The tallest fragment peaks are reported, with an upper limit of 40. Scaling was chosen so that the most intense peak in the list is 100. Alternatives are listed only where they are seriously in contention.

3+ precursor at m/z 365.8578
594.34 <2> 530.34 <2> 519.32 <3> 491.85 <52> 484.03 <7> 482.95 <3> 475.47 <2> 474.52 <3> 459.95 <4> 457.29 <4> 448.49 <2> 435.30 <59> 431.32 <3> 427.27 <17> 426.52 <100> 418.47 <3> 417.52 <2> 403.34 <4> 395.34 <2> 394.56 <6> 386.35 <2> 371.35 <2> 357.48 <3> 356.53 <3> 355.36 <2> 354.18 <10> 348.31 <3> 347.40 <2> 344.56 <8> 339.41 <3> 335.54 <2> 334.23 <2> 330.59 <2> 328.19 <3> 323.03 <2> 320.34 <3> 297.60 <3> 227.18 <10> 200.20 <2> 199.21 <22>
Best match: LLQM[Oxidation]HANSR[Label:13C(6)15N(4)]
Match confidence: near certain
Other possibilities: nothing close
Mods: oxidation on M4 and a heavy SILAC label on R9
Chemical formula: C38[13C]6H76N12[15N]4O14S
Explained intensity: 42%
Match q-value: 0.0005
Protein's organism: Staphylococcus aureus
Measured neutral mass: 1094.552 Da
Order not fixed by the main ion series: Q3-M4, N7-R9
What each peak is: 386.35 = y3, 457.29 = y4, 594.34 = y5, 435.30 = y7^2+, 491.85 = y8^2+, 227.18 = b2, 320.34 = b5^2+, 199.21 = a2

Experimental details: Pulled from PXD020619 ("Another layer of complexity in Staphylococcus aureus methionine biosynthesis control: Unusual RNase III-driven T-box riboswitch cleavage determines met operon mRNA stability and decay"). Species of origin: Staphylococcus aureus subsp. aureus str. Newman. The enzyme used for digestion was trypsin. Fragment ions were generated by CID. Fragment masses are of low resolution, good to about 0.5 m/z.